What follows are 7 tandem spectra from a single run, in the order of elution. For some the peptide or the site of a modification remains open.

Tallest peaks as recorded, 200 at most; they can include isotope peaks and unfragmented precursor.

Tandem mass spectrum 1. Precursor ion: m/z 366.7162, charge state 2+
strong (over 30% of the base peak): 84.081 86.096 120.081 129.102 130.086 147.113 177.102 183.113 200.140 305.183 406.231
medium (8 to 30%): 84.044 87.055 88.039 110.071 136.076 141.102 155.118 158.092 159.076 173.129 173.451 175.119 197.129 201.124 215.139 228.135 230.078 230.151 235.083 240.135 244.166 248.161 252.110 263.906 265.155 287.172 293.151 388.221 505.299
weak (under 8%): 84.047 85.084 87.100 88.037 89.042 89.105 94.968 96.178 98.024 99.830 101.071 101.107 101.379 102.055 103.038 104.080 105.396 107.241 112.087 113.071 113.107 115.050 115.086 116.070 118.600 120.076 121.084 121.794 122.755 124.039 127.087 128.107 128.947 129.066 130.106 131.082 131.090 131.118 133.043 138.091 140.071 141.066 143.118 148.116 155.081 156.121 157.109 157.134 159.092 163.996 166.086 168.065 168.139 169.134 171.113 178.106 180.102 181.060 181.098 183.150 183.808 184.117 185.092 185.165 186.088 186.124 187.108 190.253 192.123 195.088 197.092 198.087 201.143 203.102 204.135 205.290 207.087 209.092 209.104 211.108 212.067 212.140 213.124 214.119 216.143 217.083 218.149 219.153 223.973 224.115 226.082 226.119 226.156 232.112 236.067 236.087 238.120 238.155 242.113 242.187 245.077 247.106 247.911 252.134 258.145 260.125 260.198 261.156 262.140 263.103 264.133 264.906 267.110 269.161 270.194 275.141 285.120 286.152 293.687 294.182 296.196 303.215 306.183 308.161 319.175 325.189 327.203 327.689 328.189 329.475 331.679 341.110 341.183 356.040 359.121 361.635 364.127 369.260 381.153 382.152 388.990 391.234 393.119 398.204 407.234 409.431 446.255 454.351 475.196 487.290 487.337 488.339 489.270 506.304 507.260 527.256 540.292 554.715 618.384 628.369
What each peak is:
y1 +K 147.113
y2 +T 248.161
y3 +G 305.183
y4 +T 406.231
y5 +V 505.299
y6 +L 618.384
b2 +NL 228.135
b3 +V 327.203
y1-H2O 129.102
y1-NH3 130.086
y2-H2O 230.151
y3-H2O 287.172
y4-H2O 388.221
y5-H2O 487.290
b2-NH3 211.108
a1 87.055
a2 200.140
int VTG-H2O 240.135
int TGT-H2O 242.113
int VTG 258.145
int TGT 260.125
imm. K-NH3 84.081
imm. L/I 86.096
imm. K 101.107
imm. K-NH3+i 85.084
imm. L/I+i 87.100
y1-H2O+i 130.106
y1-NH3+i 131.090
y1+i 148.116
a2+i 201.143
y3+i 306.183
y4+i 407.234
y5+i 506.304
Sequences that fit:
  NLVTGTK - 0.99

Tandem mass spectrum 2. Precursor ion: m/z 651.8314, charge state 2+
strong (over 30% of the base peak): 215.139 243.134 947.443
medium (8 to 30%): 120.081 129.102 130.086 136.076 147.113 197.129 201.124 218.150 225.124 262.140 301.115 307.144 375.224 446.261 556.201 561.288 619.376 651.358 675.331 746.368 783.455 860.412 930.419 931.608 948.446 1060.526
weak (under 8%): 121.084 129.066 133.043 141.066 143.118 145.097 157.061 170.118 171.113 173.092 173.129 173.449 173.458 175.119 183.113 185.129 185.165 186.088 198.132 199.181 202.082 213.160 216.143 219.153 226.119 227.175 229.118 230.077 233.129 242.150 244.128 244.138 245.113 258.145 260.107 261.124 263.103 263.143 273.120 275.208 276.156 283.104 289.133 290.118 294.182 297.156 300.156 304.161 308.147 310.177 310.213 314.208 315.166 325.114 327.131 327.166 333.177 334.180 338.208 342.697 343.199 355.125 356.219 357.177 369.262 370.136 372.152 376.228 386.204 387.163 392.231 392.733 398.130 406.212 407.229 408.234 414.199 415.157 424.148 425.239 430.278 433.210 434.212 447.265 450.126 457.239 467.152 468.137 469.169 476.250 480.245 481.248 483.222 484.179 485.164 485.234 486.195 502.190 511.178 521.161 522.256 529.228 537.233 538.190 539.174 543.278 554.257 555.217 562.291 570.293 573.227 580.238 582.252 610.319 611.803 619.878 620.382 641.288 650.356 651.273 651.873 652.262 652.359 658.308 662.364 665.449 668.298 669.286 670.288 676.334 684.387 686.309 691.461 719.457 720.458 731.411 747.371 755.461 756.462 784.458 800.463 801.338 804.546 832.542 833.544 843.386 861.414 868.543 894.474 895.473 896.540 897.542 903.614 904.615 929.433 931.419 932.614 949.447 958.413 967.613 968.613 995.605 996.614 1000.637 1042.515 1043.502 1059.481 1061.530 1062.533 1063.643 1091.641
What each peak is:
y1 +K 147.113
y2 +D 262.140
y3 +I 375.224
y4 +A 446.261
y5 +D 561.288
y6 +N 675.331
y7 +A 746.368
y8 +N 860.412
y9 +S 947.443
y10 +I 1060.526
b2 +EL 243.134
b3 +I 356.219
y1-H2O 129.102
y1-NH3 130.086
y2-H2O 244.128
y2-NH3 245.113
y5-H2O 543.278
y6-NH3 658.308
y8-NH3 843.386
y9-H2O 929.433
y9-NH3 930.419
y10-H2O 1042.515
y10-NH3 1043.502
y10-NH3(2+) 522.256
b2-H2O 225.124
b3-H2O 338.208
b4-H2O 425.239
b6-H2O 610.319
a2 215.139
int IS-CO 173.129
int IS-H2O 183.113
int AI 185.129
int NA 186.088
int LI-CO 199.181
int IS 201.124
int SN 202.082
int LI 227.175
int ID 229.118
int ND 230.077
int SNA 273.120
int ISN-H2O 297.156
int DAI 300.156
int AND 301.115
int LIS 314.208
int ISN 315.166
int ANDA 372.152
int ISNA 386.204
int SNAN 387.163
int NDAI 414.199
int NAND 415.157
a2+i 216.143
b2+i 244.138
y2+i 263.143
y3+i 376.228
y4+i 447.265
y5+i 562.291
y6+i 676.334
y7+i 747.371
y8+i 861.414
y9-NH3+i 931.419
y9+i 948.446
y9+2i 949.447
y10+i 1061.530
y10+2i 1062.533
Sequences that fit:
  ELISNANDAIDK - 0.99

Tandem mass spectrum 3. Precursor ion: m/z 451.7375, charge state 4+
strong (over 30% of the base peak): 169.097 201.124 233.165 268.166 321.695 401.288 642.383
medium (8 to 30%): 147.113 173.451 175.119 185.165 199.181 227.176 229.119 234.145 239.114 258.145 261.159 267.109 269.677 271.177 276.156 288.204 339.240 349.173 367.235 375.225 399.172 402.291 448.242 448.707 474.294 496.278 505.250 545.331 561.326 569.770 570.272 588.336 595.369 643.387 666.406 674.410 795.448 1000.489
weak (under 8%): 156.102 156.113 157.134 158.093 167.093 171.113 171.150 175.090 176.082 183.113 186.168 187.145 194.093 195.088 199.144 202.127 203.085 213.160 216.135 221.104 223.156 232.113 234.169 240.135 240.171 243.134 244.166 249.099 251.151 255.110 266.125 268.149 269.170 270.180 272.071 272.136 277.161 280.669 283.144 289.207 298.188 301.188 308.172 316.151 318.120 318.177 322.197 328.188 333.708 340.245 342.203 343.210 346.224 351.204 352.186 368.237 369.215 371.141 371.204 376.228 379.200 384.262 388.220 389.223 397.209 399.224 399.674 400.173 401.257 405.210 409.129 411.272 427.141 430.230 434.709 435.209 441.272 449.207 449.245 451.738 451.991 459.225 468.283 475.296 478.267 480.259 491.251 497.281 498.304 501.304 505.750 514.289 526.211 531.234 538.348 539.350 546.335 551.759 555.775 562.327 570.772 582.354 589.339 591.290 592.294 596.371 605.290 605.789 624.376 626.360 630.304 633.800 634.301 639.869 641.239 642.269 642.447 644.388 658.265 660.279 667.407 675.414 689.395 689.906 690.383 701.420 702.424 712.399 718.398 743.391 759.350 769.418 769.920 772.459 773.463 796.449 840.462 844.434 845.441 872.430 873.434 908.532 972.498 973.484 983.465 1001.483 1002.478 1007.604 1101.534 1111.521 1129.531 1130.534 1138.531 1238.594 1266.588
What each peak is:
y1 +R 175.119
y2 +L 288.204
y3 +I 401.288
y4 +H 538.348
y4(2+) 269.677
y5 +G 595.369
y5(2+) 298.188
y6 +A 666.406
y6(2+) 333.708
y7 +E 795.448
y8 +I 908.532
y9 +V 1007.604
y10(2+) +R 582.354
y11(2+) +D 639.869
y13(2+) +C(+57.02)V 769.418
b2 +HE 267.109
b3 +C(+57.02) 427.141
b4 +V 526.211
b5 +D 641.239
b6(2+) +R 399.172
b7(2+) +V 448.707
b8(2+) +I 505.250
b9 +E 1138.531
b9(2+) 569.770
b10(2+) +A 605.290
b11 +G 1266.588
b11(2+) 633.800
y1-NH3 158.093
y2-NH3 271.177
y3-NH3 384.262
b2-H2O 249.099
b3-H2O 409.129
a2 239.114
a11 1238.594
precursor(4+) 451.738
int AGH 266.125
int GHI 308.172
int VIE 342.203
int VDR 371.204
int RVIE 498.304
int C(+57.02)VDR 531.234
y4(2+)+i 270.180
y2+i 289.207
b6(2+)+i 399.674
b6(2+)+2i 400.173
y3+i 402.291
b7(2+)+i 449.207
precursor(4+)+i 451.991
b8(2+)+i 505.750
y4+i 539.350
b9(2+)+i 570.272
b9(2+)+2i 570.772
y5+i 596.371
b10(2+)+i 605.789
b11(2+)+i 634.301
y6+i 667.407
y13(2+)+i 769.920
y7+i 796.449
Sequences that fit:
  HEC(+57.02)VDRVIEAGHILR - 0.99

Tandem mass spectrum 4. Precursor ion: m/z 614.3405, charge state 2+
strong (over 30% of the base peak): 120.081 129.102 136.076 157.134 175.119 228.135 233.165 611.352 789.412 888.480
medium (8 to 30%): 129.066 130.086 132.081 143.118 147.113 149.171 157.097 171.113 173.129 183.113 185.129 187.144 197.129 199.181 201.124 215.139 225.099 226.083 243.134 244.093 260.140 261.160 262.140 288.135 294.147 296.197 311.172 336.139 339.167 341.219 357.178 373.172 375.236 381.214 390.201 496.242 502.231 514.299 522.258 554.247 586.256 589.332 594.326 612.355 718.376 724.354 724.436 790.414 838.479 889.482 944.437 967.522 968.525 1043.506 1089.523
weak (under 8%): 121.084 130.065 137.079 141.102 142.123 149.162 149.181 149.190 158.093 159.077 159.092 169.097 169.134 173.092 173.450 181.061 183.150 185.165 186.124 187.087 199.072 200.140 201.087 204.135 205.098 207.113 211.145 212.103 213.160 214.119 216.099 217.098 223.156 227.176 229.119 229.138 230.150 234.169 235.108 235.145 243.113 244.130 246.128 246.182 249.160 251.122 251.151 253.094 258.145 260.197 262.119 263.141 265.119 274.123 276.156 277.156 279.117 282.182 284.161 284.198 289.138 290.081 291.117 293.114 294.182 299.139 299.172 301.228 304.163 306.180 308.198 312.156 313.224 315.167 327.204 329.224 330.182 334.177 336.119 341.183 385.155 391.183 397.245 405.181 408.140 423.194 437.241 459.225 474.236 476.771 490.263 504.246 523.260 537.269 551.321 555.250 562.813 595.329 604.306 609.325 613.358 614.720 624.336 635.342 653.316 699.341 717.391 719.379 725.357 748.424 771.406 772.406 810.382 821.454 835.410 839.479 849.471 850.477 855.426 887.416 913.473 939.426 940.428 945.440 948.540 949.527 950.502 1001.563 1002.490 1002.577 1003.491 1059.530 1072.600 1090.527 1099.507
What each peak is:
y1 +R 175.119
y2 +E 304.163
y4 +PI 514.299
y5 +P 611.352
y5(2+) 306.180
y6 +L 724.436
y7 +N 838.479
y8 +E 967.522
b2 +FL 261.160
b3 +E 390.201
b4 +N 504.246
y1-NH3 158.093
y5-NH3 594.326
y7-NH3 821.454
y8-NH3 950.502
a2 233.165
int LPP 308.198
int LEN-H2O 339.167
int LEN 357.178
int PPIE 437.241
imm. F 120.081
imm. F+i 121.084
a2+i 234.169
y5-NH3+i 595.329
y5+i 612.355
y5+2i 613.358
y7+i 839.479
y8+i 968.525
Sequences that fit:
  FLENLPPIER - 0.99
Probable co-eluting peptide: GVAIVAEVDLSR (2+), giving b2 157.097, b3 228.135, b4 341.219, y3 375.236, y4 490.263, y5 589.332, y6 718.376, y7 789.412, y8 888.480, y9 1001.563, y10 1072.600

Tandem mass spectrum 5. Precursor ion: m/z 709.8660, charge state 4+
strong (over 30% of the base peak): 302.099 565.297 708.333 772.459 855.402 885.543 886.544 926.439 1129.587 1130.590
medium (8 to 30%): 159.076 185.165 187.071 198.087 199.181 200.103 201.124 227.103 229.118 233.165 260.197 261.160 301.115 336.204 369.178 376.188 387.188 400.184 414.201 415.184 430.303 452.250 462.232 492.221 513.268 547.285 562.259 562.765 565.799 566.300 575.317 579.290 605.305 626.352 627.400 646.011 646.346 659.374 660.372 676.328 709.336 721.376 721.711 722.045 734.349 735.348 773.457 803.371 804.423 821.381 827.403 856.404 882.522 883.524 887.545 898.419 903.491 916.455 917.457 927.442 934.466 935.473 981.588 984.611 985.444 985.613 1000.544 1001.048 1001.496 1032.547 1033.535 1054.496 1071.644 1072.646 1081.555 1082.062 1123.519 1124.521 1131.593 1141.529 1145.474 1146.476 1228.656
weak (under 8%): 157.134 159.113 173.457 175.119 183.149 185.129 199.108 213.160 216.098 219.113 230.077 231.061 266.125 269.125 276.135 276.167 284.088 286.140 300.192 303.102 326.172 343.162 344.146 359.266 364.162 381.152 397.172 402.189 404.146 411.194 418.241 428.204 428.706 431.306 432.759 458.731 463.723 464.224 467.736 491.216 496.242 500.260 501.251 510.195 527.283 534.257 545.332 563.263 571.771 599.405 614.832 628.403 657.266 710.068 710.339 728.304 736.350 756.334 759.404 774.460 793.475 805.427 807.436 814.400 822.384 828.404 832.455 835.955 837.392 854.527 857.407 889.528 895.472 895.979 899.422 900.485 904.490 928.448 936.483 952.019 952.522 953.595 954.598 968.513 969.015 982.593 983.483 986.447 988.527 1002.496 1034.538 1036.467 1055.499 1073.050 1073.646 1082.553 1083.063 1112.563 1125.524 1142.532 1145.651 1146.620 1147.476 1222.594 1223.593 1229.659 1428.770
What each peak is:
y3 +RDK 418.241
y4 +E 547.285
y5 +E 676.328
y6 +K 804.423
y7 +V 903.491
y7(2+) 452.250
y9 +PE 1129.587
y9(2+) 565.297
y10 +V 1228.656
y10(2+) 614.832
y12 +SI 1428.770
y14(2+) +LE 835.955
y16(2+) +HQ 968.513
y16(3+) 646.011
y18(2+) +PE 1081.555
y18(3+) 721.376
b2 +AD 187.071
b3 +D 302.099
b4 +L 415.184
y9-NH3 1112.563
y18-NH3(2+) 1073.050
b3-H2O 284.088
b4-H2O 397.172
a2 159.076
a4 387.188
int SIV 300.192
int VPE 326.172
int DDL 344.146
int PEH 364.162
int DLF 376.188
int DDLF 491.216
int PEHQ 492.221
int PEHQL 605.305
int PEHQLE 734.349
b3+i 303.102
y9(2+)+i 565.799
y9(2+)+2i 566.300
y16(3+)+i 646.346
y18(3+)+i 721.711
y18(3+)+2i 722.045
y6+i 805.427
y7+i 904.490
y16(2+)+i 969.015
y18(2+)+i 1082.062
y9+i 1130.590
y9+2i 1131.593
y10+i 1229.659
Sequences that fit:
  ADDLFIPEHQLESIVPEVKEERDK - 0.50
  ADDLFLPEHQLESIVPEVKEERDK - 0.50
Mass alone cannot separate the I and L versions.

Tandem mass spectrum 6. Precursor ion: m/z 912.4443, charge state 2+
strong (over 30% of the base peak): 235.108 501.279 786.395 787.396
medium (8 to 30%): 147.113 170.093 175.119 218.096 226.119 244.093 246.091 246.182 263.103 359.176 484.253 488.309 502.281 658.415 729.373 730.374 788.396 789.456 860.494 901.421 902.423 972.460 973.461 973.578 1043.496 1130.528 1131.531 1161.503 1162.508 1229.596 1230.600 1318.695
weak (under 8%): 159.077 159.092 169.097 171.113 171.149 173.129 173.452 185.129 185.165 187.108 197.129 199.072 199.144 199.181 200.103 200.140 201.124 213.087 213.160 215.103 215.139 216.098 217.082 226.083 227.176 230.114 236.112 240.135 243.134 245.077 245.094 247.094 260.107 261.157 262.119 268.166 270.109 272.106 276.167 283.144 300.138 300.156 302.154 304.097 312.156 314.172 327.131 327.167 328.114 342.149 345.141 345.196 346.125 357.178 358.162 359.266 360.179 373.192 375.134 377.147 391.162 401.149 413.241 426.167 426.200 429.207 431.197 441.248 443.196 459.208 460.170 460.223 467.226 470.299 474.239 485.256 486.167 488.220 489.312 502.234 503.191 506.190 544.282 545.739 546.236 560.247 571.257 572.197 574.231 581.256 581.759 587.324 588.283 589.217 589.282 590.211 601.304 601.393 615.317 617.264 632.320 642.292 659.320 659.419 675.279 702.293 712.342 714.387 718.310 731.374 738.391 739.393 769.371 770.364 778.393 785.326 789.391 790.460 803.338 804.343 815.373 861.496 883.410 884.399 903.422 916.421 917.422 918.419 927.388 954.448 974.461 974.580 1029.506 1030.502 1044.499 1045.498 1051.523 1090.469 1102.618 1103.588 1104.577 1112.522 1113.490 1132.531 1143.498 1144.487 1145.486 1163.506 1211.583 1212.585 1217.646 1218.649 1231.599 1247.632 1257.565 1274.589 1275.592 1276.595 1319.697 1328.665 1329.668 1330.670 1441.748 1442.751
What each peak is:
y1 +K 147.113
y2 +V 246.182
y3 +I 359.266
y4 +E 488.309
y5 +I 601.393
y6 +G 658.415
y7 +M 789.456
y8 +A 860.494
y9 +I 973.578
y10 +E 1102.618
y11 +D 1217.646
y12 +T 1318.695
b2 +DF 263.103
b3 +N 377.147
b4 +E 506.190
y4-H2O 470.299
b5-NH3 590.211
a2 235.108
a2+i 236.112
y4+i 489.312
y6+i 659.419
y7+i 790.460
y8+i 861.496
y9+i 974.580
y11+i 1218.649
y12+i 1319.697
Sequences that fit:
  DFNETDEIAMGIEIVK - 0.99

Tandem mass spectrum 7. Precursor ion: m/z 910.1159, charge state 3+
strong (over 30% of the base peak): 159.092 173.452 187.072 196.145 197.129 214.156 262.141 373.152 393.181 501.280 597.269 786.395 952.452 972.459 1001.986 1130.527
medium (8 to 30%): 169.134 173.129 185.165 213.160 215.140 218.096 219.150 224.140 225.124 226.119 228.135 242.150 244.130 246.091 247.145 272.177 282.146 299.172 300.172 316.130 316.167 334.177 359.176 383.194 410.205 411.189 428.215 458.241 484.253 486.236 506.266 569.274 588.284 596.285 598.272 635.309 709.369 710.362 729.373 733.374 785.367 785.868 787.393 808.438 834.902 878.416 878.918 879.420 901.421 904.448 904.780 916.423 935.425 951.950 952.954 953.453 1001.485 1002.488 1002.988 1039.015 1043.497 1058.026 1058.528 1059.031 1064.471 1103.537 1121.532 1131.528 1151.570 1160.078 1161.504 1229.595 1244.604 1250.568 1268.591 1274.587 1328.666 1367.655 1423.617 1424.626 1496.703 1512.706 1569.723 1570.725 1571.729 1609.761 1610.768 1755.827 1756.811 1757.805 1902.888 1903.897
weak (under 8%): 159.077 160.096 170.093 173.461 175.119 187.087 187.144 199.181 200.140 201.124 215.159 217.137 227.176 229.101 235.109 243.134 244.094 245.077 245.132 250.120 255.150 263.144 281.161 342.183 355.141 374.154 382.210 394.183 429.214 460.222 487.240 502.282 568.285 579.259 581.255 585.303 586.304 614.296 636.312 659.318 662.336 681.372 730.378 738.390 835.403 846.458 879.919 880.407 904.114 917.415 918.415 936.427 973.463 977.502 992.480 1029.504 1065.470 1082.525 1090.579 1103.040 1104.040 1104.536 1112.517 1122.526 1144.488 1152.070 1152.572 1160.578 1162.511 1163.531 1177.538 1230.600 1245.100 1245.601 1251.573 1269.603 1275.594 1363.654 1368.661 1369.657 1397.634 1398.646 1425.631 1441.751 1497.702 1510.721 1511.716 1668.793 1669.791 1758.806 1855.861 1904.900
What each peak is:
y2 +DK 262.141
y3 +M 393.181
y4 +L 506.266
y5 +E 635.309
y13 1512.706
y14 +G 1569.723
y14(2+) 785.367
y15 +V 1668.793
y15(2+) 834.902
y16 +S 1755.827
y16(2+) 878.416
y17 +F 1902.888
y17(2+) 951.950
y18(2+) +V 1001.485
y19(2+) +I 1058.026
b2 +QI 242.150
b3 +G 299.172
b4 +E 428.215
b5 +W 614.296
y2-H2O 244.130
y18-H2O(2+) 992.480
b2-H2O 224.140
b2-NH3 225.124
b3-H2O 281.161
b3-NH3 282.146
b4-H2O 410.205
b4-NH3 411.189
b5-H2O 596.285
b5-NH3 597.269
b6-H2O 709.369
b7-H2O 808.438
b19-NH3(2+) 1039.015
b20-H2O(2+) 1103.040
b20-NH3(2+) 1103.537
b21-NH3(2+) 1160.078
a2 214.156
a5 586.304
precursor-H2O(3+) 904.114
precursor-NH3(3+) 904.448
int VFS-H2O 316.167
int VFS 334.177
int GEW-H2O 355.141
int GEW 373.152
int EWI 429.214
int IGEW 486.236
imm. W 159.092
imm. W+i 160.096
a2+i 215.159
y2+i 263.144
int GEW+i 374.154
y3+i 394.183
int IGEW+i 487.240
b5-NH3+i 598.272
y5+i 636.312
y14(2+)+i 785.868
y15(2+)+i 835.403
y16(2+)+i 878.918
y16(2+)+2i 879.420
y16(2+)+3i 879.919
precursor-NH3(3+)+i 904.780
y17(2+)+i 952.452
y17(2+)+2i 952.954
y17(2+)+3i 953.453
y18(2+)+i 1001.986
y18(2+)+2i 1002.488
y18(2+)+3i 1002.988
y19(2+)+i 1058.528
y19(2+)+2i 1059.031
b20-NH3(2+)+i 1104.040
b20-NH3(2+)+2i 1104.536
b21-NH3(2+)+i 1160.578
y14+i 1570.725
y14+2i 1571.729
y15+i 1669.791
y17+i 1903.897
y17+2i 1904.900
Sequences that fit:
  QIGEWIVFSVGGGTIRDYDELMDK - 0.99

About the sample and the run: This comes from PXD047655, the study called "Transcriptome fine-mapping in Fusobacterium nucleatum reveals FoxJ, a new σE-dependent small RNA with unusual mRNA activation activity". The origin of the sample is Fusobacterium nucleatum subsp. nucleatum ATCC 23726. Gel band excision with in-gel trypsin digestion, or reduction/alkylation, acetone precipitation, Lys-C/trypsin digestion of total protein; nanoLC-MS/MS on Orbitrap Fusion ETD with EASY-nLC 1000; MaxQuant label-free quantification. The sample: strain: ATCC 23726; material: cells; genome: NZ_CP028109.1. Digestion was done with trypsin. The instrument was Orbitrap Fusion, and the fragmentation method was HCD.